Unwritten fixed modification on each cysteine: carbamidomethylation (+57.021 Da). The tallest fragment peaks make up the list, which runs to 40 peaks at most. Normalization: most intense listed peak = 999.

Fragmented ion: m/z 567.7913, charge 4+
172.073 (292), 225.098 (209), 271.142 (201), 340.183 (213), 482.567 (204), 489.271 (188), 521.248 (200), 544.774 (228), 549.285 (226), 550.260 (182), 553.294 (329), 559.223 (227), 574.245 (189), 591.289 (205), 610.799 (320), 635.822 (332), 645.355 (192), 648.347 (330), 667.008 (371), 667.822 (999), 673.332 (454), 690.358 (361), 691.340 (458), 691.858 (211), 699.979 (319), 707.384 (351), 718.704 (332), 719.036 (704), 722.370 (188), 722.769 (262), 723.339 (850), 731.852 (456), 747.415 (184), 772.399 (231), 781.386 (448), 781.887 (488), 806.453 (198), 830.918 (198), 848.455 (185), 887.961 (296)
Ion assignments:
553.294  y9(2+)
610.799  y10(2+) +D
667.822  y11(2+) +N
731.852  y12(2+) +Q
781.386  y13(2+) +V
830.918  y14(2+) +V
718.704  y19(3+)
172.073  b2 +NG
271.142  b3 +V
707.384  b7
806.453  b8 +V
544.774  y9-NH3(2+)
635.822  y11-CH4SO(2+)
723.339  y12-NH3(2+)
591.289  b6-NH3
690.358  b7-NH3
225.098  int SH
719.036  y19(3+)+i
781.887  y13(2+)+i
Suggested sequence: NGVSHLVVQNDQEGM(ox)KEVLR (99%)
Modifications: oxidation on M15
Elemental formula: C94H158N30O33S
Theoretical neutral mass: 2267.1328 Da
Mass error: +1.4 ppm
Explained intensity: 59%
Bonds covered: 9 of 19
Protein: Acetyl-CoA carboxylase ACC1 (ACC1, S8FE00)
Species: Toxoplasma gondii
Precursor neutral mass: 2267.136 Da

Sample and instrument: This one is from Toxoplasma gondii ME49. Proximity-labelling proteomics in Toxoplasma gondii to map protein neighbourhoods of the inner conoid. CF5-TurboID samples were compared with cytosolic TurboID controls, and N- and C-terminal ICAT TurboID fusions were compared with matching controls, with two to three biological replicates each. Proteolysis was carried out with trypsin.